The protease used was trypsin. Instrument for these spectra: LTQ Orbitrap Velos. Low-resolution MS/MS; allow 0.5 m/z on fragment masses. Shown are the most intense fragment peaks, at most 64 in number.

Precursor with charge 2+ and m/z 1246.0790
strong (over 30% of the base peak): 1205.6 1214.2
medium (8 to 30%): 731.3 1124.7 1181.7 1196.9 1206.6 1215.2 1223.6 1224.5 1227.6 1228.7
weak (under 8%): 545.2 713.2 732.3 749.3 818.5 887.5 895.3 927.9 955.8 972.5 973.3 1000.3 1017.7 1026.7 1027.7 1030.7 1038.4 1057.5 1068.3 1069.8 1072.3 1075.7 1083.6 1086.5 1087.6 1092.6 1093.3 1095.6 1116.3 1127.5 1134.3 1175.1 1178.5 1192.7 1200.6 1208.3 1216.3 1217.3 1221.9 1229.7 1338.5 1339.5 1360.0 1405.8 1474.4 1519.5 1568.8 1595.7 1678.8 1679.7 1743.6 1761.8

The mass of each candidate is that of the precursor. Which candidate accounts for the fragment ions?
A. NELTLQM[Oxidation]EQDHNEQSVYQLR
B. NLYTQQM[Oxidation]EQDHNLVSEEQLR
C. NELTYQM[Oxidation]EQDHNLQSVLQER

NELTYQM[Oxidation]EQDHNLQSVLQER, labeled C. How many b and y ions does each candidate match? 4 for A, 9 for B and 14 for C.

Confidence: 0.99
Fragment annotation: y4+ (545.2), y8+ (972.5), y9+ (1086.5), y10+ (1223.6), y11+ (1338.5), y13+ (1595.7), y18++ (1124.7), b6+ (749.3), b12+ (1519.5), y10-H2O+ (1205.6), b14-NH3+ (1743.6), y6+ or b6-H2O+ (731.3), y8+ 13C (973.3), y9+ 13C (1087.6), y10-H2O+ 13C (1206.6), y10+ 13C (1224.5), y11+ 13C (1339.5)